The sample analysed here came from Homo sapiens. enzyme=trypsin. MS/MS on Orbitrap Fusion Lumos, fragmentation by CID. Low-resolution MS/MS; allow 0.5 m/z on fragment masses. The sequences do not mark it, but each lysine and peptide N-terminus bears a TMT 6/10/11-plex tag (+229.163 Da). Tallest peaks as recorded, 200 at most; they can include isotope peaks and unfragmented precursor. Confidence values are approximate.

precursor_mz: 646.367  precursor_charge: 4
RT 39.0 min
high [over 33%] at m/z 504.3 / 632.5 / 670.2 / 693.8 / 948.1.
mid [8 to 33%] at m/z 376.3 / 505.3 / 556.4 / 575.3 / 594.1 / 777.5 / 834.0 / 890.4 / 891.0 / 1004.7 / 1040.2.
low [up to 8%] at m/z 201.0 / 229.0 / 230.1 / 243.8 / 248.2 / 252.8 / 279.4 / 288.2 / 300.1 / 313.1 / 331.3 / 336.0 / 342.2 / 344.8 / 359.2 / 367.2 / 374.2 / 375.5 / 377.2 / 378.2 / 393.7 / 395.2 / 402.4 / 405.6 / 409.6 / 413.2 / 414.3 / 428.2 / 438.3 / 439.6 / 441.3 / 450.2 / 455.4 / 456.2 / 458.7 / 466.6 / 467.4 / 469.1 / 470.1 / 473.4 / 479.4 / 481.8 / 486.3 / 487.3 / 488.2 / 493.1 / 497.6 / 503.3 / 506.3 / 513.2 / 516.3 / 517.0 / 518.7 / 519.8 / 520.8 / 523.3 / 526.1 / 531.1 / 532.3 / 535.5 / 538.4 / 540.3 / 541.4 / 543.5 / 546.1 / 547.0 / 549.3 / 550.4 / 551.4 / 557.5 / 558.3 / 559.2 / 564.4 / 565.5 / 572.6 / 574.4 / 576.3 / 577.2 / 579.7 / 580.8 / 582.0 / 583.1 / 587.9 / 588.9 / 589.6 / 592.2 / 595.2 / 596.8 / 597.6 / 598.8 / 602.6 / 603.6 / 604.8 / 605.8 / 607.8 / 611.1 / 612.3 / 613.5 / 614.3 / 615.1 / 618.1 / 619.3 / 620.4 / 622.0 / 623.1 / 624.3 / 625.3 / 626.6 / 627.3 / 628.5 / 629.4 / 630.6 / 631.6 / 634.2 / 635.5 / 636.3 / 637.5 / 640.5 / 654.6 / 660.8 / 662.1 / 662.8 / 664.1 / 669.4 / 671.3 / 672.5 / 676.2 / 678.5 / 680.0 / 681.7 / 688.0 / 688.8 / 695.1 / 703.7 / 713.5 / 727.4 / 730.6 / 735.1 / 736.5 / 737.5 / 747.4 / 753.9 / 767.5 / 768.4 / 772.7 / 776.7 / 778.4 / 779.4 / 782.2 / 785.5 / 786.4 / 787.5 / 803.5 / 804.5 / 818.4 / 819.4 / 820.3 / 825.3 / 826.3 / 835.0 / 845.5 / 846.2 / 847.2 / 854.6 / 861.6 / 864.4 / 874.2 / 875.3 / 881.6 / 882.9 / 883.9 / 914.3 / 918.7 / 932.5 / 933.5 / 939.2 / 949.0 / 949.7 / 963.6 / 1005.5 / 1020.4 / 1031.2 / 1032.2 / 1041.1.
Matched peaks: none
Best match: unknown
Neutral mass: 2581.439 Da